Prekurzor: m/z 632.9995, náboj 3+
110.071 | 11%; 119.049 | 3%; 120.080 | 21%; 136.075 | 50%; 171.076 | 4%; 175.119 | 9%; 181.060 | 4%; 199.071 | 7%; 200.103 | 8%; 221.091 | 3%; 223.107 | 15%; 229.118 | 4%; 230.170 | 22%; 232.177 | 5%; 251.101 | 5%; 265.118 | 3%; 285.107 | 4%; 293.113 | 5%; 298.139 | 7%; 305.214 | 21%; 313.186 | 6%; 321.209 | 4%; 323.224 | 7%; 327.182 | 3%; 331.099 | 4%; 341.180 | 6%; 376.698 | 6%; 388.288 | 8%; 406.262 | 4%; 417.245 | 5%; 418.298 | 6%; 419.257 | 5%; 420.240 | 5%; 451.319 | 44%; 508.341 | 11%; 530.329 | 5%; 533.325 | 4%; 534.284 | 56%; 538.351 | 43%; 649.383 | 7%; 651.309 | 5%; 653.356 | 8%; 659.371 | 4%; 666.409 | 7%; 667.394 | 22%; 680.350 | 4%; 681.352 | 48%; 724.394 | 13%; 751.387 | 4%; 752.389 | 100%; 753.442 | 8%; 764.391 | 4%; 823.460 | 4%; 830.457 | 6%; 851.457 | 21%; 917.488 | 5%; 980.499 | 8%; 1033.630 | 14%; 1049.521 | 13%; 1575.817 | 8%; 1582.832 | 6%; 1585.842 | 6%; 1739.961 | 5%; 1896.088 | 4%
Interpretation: [TMTpro]-NDFAVESYESK[TMTpro]
P(correct): 99%
Mods: a TMTpro tag on the N-terminus and a TMTpro tag on K11 | Monoisotopic mass: 1895.9762 Da | Error: +0.2 ppm | Cleavages seen: 10 of 10 | Protein match: Protein Niban 1 (Niban1, Q3UW53) | Location: 95-105 | Taxon: Mus musculus | Neutral mass: 1895.977 Da
Explained peaks: imm F 120.08, imm Y 136.08, internal SY-CO 223.11, internal VE 229.12, internal SY 251.10, internal YE-CO 265.12, internal YE 293.11, intact tag 305.21, b1 419.26, y1 451.32, b2 534.28, y2 538.35, y3-H2O 649.38, a3 653.36, y3 667.39, b3 681.35, a4 724.39, b4 752.39, a5 823.46, y4 830.46, b5 851.46, y5 917.49, b6 980.50, b7-H2O 1049.52

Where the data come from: The origin of the sample is Mus musculus. The sample: material: chondrocytes; extract: total protein (unenriched); fraction: 07. The digest was prepared with trypsin. Spectrometer: Orbitrap Fusion Lumos.